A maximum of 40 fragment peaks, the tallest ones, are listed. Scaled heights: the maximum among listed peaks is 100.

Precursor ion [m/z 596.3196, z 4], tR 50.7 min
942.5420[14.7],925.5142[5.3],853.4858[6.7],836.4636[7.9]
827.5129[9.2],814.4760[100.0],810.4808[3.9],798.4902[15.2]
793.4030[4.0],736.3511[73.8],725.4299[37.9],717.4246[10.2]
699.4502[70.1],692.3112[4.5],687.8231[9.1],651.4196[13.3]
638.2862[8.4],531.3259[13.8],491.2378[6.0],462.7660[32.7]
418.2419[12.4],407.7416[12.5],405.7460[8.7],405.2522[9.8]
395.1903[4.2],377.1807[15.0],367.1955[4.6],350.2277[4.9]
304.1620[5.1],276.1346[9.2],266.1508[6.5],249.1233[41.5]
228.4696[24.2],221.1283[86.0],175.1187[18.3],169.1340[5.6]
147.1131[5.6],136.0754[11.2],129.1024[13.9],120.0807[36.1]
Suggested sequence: ALAKPAVFIPVNRSPEMQEER
How sure: fairly confident, 90%
PTMs: none
Formula: C105H172N30O31S
Bonds covered: 8 of 20
From protein: Probable ATP-dependent RNA helicase DHX37 (DHX37, Q8IY37)
Organism: Homo sapiens
Observed mass: 2381.249 Da
Residues whose order the peaks leave open: A1-V7, N12-E16, M17-E19
Fragment annotation:
120.0807,imm(F)
175.1187,y1
304.1620,y2
491.2378,y12+++
638.2862,y10++
651.4196,b7
687.8231,y11++
692.3112,y5
736.3511,y12++
798.4902,b8

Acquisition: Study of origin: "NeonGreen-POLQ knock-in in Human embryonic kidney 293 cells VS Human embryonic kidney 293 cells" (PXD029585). Sample source (organism): Homo sapiens. The digestion used trypsin. For these measurements the instrument was Orbitrap Exploris 480 and fragmentation was done by HCD.